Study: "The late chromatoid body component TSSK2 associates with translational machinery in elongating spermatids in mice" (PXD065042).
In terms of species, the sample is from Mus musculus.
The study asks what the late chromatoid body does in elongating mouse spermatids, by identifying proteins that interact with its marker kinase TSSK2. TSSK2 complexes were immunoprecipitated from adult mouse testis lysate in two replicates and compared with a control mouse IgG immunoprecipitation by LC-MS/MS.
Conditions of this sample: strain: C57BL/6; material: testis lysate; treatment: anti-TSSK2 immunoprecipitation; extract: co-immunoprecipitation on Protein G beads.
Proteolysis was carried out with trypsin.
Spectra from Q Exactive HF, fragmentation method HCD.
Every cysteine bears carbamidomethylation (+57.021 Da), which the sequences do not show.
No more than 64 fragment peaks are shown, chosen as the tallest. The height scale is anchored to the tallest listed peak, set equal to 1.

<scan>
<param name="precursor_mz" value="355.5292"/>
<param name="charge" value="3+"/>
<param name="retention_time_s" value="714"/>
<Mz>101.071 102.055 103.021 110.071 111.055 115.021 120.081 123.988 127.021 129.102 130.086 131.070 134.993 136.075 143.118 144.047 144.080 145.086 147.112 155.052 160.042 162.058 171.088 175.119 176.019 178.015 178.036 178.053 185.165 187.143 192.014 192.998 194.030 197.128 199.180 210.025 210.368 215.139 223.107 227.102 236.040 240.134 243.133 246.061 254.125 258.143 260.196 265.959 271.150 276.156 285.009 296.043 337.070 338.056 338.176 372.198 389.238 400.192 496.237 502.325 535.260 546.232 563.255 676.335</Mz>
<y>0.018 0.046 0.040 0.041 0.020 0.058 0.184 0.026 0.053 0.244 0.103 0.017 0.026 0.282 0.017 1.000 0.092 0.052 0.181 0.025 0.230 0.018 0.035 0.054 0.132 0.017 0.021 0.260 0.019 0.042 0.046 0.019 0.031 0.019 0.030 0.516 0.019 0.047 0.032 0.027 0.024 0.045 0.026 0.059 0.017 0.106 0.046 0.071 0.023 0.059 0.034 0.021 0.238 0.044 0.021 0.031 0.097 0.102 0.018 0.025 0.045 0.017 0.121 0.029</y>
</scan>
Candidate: NREYLIEK
Assignment confidence: 0.99
Modified residues: none | Theoretical neutral mass: 1063.5662 Da | Precursor error: -0.4 ppm | Bond coverage: 6 of 7 | Protein: STE20/SPS1-related proline-alanine-rich protein kinase (Stk39, Q9Z1W9) | Location: 354-361 | Measured neutral mass: 1063.566 Da
Explained peaks: 147.112 [y(1)], 276.156 [y(2)], 389.238 [y(3)], 502.325 [y(4)], 271.150 [b(2)], 400.192 [b(3)], 563.255 [b(4)], 676.335 [b(5)], 129.102 [y(1)-H2O], 130.086 [y(1)-NH3], 258.143 [y(2)-H2O], 254.125 [b(2)-NH3], 546.232 [b(4)-NH3], 372.198 [a(3)], 535.260 [a(4)], 102.055 [immonium E], 136.075 [immonium Y]